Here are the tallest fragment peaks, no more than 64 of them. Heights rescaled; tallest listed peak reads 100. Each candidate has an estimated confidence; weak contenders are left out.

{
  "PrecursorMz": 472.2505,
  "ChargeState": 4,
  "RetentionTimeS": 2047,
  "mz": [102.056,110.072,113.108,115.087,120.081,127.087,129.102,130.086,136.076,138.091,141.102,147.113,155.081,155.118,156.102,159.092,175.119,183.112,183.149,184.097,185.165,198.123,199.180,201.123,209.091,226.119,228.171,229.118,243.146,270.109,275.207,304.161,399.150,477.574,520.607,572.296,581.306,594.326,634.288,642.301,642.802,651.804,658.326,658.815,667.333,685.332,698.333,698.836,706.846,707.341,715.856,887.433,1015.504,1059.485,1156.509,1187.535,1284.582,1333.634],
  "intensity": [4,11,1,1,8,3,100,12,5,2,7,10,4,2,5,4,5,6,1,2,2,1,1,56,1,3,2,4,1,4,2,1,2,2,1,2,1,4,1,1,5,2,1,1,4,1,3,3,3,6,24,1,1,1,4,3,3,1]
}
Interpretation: DLVKPGDENLREMNKK (0.90)
Precursor error: +0.1 ppm
Protein: GRIP1-associated protein 1 (GRIPAP1, Q4V328)
Position in protein: 779-794
Taxon: Homo sapiens
Residues the ladder does not order: D1-L2, V3-K4, G6-D7, E8-N14
Explained peaks:
y1+	147.113
y2+	275.207
y9++	581.306
y11++	667.333
y12++	715.856
y12+++	477.574
b2+	229.118
y1-H2O+	129.102
y1-NH3+	130.086
y9-H2O++	572.296
y11-H2O++	658.326
y11-NH3++	658.815
y12-H2O++	706.846
y12-NH3++	707.341
a2+	201.123
int. PGD	270.109
int. PGDE	399.150
E immonium	102.056

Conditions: The material is from Homo sapiens. Conditions of this sample: material: peripheral blood mononuclear cells; treatment: untreated control; extract: cytoplasmic proteins; method: LC-MS/MS, Q Exactive. Peptides were generated by digestion with trypsin. Method used for fragmentation: HCD.